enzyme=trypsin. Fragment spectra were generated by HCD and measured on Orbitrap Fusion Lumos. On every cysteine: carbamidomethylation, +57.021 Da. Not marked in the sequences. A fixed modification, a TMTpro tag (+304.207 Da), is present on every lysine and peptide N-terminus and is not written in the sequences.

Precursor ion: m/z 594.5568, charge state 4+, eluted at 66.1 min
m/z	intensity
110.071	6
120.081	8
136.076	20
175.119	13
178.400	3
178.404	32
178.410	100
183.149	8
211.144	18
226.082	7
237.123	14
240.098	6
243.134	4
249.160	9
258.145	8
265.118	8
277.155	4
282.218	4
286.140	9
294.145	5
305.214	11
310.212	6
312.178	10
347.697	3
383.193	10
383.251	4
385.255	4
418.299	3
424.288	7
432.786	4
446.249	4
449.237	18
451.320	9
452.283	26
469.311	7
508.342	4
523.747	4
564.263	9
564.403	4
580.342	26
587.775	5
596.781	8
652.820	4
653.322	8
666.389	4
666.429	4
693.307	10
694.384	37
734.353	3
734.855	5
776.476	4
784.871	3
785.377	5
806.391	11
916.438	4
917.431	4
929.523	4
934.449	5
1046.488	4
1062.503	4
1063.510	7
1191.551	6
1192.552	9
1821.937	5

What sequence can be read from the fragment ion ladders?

A precursor at m/z 594.5568 with charge 4+ means a neutral mass of 2374.198 Da.

y series, C-terminal residue first, counted from water plus a proton (19.018):
y1 175.119: +156.101 = R
y2 312.178: +137.059 = H
y3 449.237: +137.059 = H
y4 564.263: +115.026 = D
y5 693.307: +129.044 = E
y6 806.391: +113.084 = L/I
y7 934.449: +128.058 = Q
y8 1062.503: +128.054 = Q
y9 1191.551: +129.048 = E
Last y ion to MH+: 1183.65 = an unread stretch

b ions, from the N-terminus, starting at a proton (1.007):
b1 452.283: +451.276 = F with the terminal +304.21
b2 580.342: +128.059 = Q
b3 694.384: +114.042 = N

Across the two ladders, b 694.384 to the complement of y 1191.551: 490.28 = an unread stretch

From these steps alone: FQN<gap 490.28>EQQLEDHHR. Each L may be isoleucine.

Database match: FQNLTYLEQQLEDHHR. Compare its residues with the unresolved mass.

490.28: LTYL, 490.279 by calculation
Total: 2374.199 Da calculated, 2374.198 Da from the precursor.

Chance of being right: 99%
Explained peaks: [(175.12, "y1"), (312.18, "y2"), (449.24, "y3"), (564.26, "y4"), (693.31, "y5"), (806.39, "y6"), (934.45, "y7"), (1062.50, "y8"), (1191.55, "y9"), (652.82, "y10(2+)"), (734.35, "y11(2+)"), (784.87, "y12(2+)"), (452.28, "b1"), (580.34, "b2"), (694.38, "b3"), (916.44, "y7-H2O"), (917.43, "y7-NH3"), (424.29, "a1"), (666.39, "a3"), (110.07, "imm. H"), (120.08, "imm. F"), (136.08, "imm. Y"), (305.21, "tag ion"), (734.86, "y11(2+)+i"), (785.38, "y12(2+)+i")]